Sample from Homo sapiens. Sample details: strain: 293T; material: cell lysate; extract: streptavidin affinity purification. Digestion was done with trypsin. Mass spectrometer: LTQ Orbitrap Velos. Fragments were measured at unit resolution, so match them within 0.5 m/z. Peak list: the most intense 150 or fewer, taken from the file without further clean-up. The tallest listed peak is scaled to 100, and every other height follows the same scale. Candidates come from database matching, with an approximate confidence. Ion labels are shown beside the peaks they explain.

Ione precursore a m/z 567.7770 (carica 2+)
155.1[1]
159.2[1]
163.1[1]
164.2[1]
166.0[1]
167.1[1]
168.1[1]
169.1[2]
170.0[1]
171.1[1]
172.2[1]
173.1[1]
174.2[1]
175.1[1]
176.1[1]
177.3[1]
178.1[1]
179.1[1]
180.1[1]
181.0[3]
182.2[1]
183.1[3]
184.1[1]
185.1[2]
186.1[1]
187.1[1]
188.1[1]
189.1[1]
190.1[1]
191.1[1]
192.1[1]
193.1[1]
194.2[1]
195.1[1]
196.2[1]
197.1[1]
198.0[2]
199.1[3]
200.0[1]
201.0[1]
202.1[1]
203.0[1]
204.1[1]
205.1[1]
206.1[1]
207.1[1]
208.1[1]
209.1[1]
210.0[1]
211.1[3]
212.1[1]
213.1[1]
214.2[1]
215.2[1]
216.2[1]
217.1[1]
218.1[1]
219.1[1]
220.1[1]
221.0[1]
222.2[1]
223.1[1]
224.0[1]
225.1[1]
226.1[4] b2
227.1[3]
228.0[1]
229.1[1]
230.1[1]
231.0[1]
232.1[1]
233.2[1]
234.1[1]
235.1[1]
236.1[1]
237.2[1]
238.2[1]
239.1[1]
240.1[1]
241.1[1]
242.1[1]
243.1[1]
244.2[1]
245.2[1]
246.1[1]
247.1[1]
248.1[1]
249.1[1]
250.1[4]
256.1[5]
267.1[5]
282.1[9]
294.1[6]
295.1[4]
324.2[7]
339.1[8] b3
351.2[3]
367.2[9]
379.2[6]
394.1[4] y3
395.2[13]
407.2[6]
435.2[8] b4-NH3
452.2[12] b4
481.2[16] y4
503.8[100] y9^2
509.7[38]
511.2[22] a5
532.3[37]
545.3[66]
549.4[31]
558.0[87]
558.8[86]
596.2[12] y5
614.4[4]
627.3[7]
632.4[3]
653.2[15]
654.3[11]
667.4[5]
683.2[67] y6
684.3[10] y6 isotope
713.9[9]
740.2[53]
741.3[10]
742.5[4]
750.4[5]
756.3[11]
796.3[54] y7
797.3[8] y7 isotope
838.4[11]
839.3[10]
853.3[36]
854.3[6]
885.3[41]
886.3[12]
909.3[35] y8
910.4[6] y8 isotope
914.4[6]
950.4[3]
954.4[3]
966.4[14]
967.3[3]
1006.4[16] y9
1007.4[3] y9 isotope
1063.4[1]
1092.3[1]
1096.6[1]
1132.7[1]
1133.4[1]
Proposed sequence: [Carbamidomethyl]-APILSDSSC[Carbamidomethyl]K
Conf.: very weak, 35%
Could also be: APILSD[Carbamidomethyl]SSC[Carbamidomethyl]K [very weak, 15%]